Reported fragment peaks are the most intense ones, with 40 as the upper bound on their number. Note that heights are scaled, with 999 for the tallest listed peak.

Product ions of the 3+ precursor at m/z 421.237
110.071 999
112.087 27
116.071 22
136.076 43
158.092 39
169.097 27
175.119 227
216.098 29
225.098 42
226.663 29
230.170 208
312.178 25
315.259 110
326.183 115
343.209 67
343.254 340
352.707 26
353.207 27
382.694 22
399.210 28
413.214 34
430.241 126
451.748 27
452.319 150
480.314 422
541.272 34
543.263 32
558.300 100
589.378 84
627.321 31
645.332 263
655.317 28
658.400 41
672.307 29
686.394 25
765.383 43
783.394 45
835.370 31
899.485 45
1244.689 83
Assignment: (tmt)-LHHSQSPAR
Conf.: high, 99%
Chemical formula: C51[13C]4H89N18[15N]O15 | Monoisotopic mass: 1260.6890 Da | Matched intensity: 86% | Bond coverage: 7 of 8 | Species: Homo sapiens
Peak annotations: 110.071 [immonium H]; 112.087 [immonium R-NH3]; 158.092 [y1-NH3]; 169.097 [internal-PA]; 175.119 [y1]; 216.098 [internal-SQ]; 225.098 [internal-HS]; 230.170 [tag ion]; 315.259 [a1]; 326.183 [y3-NH3]; 343.209 [y3]; 343.254 [b1]; 352.707 [b4²⁺]; 382.694 [y7-H2O²⁺]; 413.214 [y4-NH3]; 430.241 [y4]; 452.319 [a2]; 480.314 [b2]; 541.272 [y5-NH3]; 558.300 [y5]; 589.378 [a3]; 627.321 [y6-H2O]; 645.332 [y6]; 686.394 [b4-H2O]

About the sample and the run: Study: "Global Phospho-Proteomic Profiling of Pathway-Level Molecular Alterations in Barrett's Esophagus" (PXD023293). organism=Homo sapiens. Proteins were proteolysed with trypsin. For these measurements the instrument was Q Exactive HF-X. The software merged each recognised isotope cluster into one peak at charge 1.